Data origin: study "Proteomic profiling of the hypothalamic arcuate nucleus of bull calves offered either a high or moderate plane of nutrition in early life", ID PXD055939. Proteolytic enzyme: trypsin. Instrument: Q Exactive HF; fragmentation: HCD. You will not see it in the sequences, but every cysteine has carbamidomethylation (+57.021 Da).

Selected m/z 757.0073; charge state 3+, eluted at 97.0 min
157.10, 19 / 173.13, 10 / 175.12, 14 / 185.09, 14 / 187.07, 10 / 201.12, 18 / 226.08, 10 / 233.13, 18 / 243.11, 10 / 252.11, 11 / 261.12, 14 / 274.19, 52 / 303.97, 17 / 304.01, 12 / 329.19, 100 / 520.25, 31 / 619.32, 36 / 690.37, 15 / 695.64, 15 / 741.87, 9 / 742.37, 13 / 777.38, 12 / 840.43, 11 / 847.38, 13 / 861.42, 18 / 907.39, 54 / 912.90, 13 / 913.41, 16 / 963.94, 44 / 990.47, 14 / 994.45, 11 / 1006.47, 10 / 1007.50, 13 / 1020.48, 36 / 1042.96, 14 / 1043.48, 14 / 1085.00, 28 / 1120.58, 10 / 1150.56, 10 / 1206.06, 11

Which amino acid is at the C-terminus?
Arginine, written R.

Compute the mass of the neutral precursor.
2268.000 Da, the result of (m/z minus 1.00728) times 3.

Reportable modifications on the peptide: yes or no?
No, nothing to report.

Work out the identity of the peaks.
175.12 y1 +R | 329.19 y3 +PG | 777.38 y7 | 1043.48 y9 +EH | 847.38 y14++ | 912.90 y15++ +M | 994.45 y16++ +Y | 1042.96 y17++ +P | 695.64 y17+++ | 185.09 b2 +PS | 913.41 b15++ | 157.10 a2

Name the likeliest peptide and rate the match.
PSPYMFECITEHFSVDPGR
ID confidence: secure